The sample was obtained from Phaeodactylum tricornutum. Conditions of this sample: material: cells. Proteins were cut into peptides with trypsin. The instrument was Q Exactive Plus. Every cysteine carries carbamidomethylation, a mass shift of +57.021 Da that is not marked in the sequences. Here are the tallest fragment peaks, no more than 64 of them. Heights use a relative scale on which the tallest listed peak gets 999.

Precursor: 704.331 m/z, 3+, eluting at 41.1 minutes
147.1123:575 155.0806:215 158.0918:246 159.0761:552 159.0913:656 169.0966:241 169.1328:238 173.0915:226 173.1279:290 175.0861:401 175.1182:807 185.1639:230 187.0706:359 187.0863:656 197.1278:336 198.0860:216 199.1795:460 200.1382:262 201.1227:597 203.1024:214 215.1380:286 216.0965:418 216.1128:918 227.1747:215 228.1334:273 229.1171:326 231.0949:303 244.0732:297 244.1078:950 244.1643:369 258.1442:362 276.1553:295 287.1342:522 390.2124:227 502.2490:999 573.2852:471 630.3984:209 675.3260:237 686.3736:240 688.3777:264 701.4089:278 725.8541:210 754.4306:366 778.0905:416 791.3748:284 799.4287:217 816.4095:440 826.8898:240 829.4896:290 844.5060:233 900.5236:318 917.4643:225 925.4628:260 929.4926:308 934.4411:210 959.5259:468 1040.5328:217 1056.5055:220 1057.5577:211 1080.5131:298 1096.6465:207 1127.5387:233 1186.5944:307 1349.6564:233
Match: GWSQAMTYEQIDKAPEEK
Probability correct: 99%
Chemical formula: C92H139N23O32S; Calculated mass: 2109.9677 Da; Explained intensity: 39%; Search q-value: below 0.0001; Species: Phaeodactylum tricornutum; Observed mass: 2109.971 Da
Peaks accounted for: 147.1123 is y1, 276.1553 is y2, 203.1024 is y3++, 502.2490 is y4, 573.2852 is y5, 816.4095 is y7, 929.4926 is y8, 1057.5577 is y9, 1186.5944 is y10, 1349.6564 is y11, 675.3260 is y11++, 725.8541 is y12++, 791.3748 is y13++, 826.8898 is y14++, 934.4411 is y16++, 244.1078 is b2, 258.1442 is y2-H2O, 1040.5328 is y9-NH3, 216.1128 is a2, 287.1342 is int SQA, 159.0913 is imm. W